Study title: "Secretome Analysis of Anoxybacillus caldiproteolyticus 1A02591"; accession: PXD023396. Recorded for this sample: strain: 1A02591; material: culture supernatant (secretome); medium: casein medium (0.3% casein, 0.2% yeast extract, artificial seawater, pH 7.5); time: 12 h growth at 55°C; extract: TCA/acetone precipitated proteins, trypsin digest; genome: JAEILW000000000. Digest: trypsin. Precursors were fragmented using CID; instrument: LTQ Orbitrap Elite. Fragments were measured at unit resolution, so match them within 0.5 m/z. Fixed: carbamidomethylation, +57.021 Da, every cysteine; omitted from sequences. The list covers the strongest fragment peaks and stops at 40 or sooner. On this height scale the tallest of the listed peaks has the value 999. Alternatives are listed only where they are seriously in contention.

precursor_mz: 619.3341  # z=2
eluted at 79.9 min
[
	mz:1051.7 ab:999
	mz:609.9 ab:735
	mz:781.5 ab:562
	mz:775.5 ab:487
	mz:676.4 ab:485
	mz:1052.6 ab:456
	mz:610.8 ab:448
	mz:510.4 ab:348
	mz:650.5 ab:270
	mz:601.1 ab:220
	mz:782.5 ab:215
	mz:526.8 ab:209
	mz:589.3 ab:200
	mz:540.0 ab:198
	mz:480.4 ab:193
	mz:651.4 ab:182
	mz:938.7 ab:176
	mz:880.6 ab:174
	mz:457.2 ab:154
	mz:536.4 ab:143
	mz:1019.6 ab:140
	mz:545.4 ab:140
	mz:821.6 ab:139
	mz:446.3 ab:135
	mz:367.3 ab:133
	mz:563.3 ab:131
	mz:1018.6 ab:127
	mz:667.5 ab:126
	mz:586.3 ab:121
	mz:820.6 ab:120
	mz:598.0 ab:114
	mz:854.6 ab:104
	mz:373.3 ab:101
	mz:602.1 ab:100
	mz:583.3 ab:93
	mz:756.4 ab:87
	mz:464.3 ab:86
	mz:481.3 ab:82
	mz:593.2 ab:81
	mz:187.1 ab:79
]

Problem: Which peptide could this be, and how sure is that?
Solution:
1. SVGNVNMYLIK 99%

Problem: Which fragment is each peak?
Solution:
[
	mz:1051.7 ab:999 y9
	mz:609.9 ab:735 parent-H2O^2
	mz:781.5 ab:562 y6
	mz:775.5 ab:487 unassigned
	mz:676.4 ab:485 unassigned
	mz:1052.6 ab:456 y9 iso1
	mz:610.8 ab:448 unassigned
	mz:510.4 ab:348 unassigned
	mz:650.5 ab:270 unassigned
	mz:601.1 ab:220 unassigned
	mz:782.5 ab:215 y6 iso1
	mz:526.8 ab:209 unassigned
	mz:589.3 ab:200 unassigned
	mz:540.0 ab:198 unassigned
	mz:480.4 ab:193 unassigned
	mz:651.4 ab:182 unassigned
	mz:938.7 ab:176 unassigned
	mz:880.6 ab:174 y7
	mz:457.2 ab:154 b5
	mz:536.4 ab:143 y4
	mz:1019.6 ab:140 unassigned
	mz:545.4 ab:140 unassigned
	mz:821.6 ab:139 unassigned
	mz:446.3 ab:135 unassigned
	mz:367.3 ab:133 unassigned
	mz:563.3 ab:131 unassigned
	mz:1018.6 ab:127 unassigned
	mz:667.5 ab:126 y5
	mz:586.3 ab:121 unassigned
	mz:820.6 ab:120 unassigned
	mz:598.0 ab:114 unassigned
	mz:854.6 ab:104 unassigned
	mz:373.3 ab:101 y3
	mz:602.1 ab:100 unassigned
	mz:583.3 ab:93 unassigned
	mz:756.4 ab:87 unassigned
	mz:464.3 ab:86 unassigned
	mz:481.3 ab:82 unassigned
	mz:593.2 ab:81 unassigned
	mz:187.1 ab:79 b2
]

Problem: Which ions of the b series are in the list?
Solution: b2 and b5.